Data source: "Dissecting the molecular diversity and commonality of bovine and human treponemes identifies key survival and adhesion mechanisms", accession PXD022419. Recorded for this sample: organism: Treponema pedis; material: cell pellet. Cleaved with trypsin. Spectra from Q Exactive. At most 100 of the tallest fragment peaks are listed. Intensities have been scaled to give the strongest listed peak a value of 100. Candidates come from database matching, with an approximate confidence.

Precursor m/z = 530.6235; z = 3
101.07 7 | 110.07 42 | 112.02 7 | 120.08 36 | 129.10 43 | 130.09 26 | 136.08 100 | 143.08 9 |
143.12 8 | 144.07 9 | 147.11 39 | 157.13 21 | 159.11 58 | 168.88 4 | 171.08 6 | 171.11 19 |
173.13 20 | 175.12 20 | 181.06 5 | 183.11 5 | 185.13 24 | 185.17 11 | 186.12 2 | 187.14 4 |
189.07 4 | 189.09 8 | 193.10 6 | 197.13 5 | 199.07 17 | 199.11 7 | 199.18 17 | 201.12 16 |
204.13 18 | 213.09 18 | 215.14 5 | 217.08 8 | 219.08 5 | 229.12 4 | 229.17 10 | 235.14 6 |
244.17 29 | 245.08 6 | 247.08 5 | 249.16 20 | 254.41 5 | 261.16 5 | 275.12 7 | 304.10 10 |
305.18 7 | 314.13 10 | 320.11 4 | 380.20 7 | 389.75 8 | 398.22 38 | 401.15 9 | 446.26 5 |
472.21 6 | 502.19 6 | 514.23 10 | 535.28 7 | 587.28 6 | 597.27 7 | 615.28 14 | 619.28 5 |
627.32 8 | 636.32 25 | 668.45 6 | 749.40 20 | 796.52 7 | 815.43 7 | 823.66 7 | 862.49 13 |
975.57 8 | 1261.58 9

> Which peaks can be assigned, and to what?
y1-H2O = 129.10; imm H = 110.07; y1 = 147.11; y3 = 398.22; y1-NH3 = 130.09; y5 = 636.32; y6 = 749.40; a2 = 171.11; b6 = 615.28; y7 = 862.49; int(DMG) = 304.10; b3 = 314.13; int(PDMGI) = 514.23; int(PDMG) = 401.15; y8 = 975.57; int(PDMGIL) = 627.32; y3-H2O = 380.20; b6-H2O = 597.27; b2 = 199.11; y4 = 535.28; b5 = 502.19; a6 = 587.28; y2 = 261.16

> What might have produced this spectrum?
1. TPDMGILIITHHNK (0.99)

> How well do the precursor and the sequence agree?
The calculated m/z comes out at 530.6205, for an error of +5.7 ppm.

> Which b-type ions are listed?
b2, b3, b5 and b6.